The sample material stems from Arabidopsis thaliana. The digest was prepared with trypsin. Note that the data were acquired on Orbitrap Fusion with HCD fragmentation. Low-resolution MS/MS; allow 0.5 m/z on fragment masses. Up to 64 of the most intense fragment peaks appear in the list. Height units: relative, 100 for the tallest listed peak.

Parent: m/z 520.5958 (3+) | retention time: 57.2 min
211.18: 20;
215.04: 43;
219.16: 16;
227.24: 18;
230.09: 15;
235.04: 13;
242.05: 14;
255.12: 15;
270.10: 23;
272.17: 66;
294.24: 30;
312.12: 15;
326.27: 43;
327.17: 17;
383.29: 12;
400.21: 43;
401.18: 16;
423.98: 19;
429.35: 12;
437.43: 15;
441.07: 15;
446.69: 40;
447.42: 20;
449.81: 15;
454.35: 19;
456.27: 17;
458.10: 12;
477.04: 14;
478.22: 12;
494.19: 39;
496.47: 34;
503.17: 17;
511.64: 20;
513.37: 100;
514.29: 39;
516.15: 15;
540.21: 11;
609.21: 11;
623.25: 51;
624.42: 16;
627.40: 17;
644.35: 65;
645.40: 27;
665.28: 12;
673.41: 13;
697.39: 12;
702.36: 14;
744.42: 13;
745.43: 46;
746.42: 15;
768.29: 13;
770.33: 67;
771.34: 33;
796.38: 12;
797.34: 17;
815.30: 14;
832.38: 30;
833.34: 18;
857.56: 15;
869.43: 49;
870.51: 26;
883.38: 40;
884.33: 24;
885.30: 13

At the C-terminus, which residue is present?
Arginine [R].

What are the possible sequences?
VDPLDSTSTMLQPR (high)

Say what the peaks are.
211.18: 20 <?>;
215.04: 43 <b2>;
219.16: 16 <?>;
227.24: 18 <?>;
230.09: 15 <?>;
235.04: 13 <?>;
242.05: 14 <?>;
255.12: 15 <y2-NH3>;
270.10: 23 <?>;
272.17: 66 <y2>;
294.24: 30 <?>;
312.12: 15 <b3>;
326.27: 43 <?>;
327.17: 17 <?>;
383.29: 12 <?>;
400.21: 43 <y3>;
401.18: 16 <y3 isotope>;
423.98: 19 <?>;
429.35: 12 <?>;
437.43: 15 <?>;
441.07: 15 <?>;
446.69: 40 <?>;
447.42: 20 <?>;
449.81: 15 <?>;
454.35: 19 <?>;
456.27: 17 <?>;
458.10: 12 <?>;
477.04: 14 <?>;
478.22: 12 <?>;
494.19: 39 <?>;
496.47: 34 <?>;
503.17: 17 <?>;
511.64: 20 <?>;
513.37: 100 <y4>;
514.29: 39 <y4 isotope>;
516.15: 15 <?>;
540.21: 11 <b5>;
609.21: 11 <?>;
623.25: 51 <?>;
624.42: 16 <?>;
627.40: 17 <b6 or y5-NH3>;
644.35: 65 <y5>;
645.40: 27 <y5 isotope>;
665.28: 12 <?>;
673.41: 13 <y12++>;
697.39: 12 <?>;
702.36: 14 <?>;
744.42: 13 <?>;
745.43: 46 <y6>;
746.42: 15 <y6 isotope>;
768.29: 13 <?>;
770.33: 67 <?>;
771.34: 33 <?>;
796.38: 12 <?>;
797.34: 17 <b8-H2O>;
815.30: 14 <b8>;
832.38: 30 <y7>;
833.34: 18 <y7 isotope>;
857.56: 15 <?>;
869.43: 49 <?>;
870.51: 26 <?>;
883.38: 40 <?>;
884.33: 24 <?>;
885.30: 13 <?>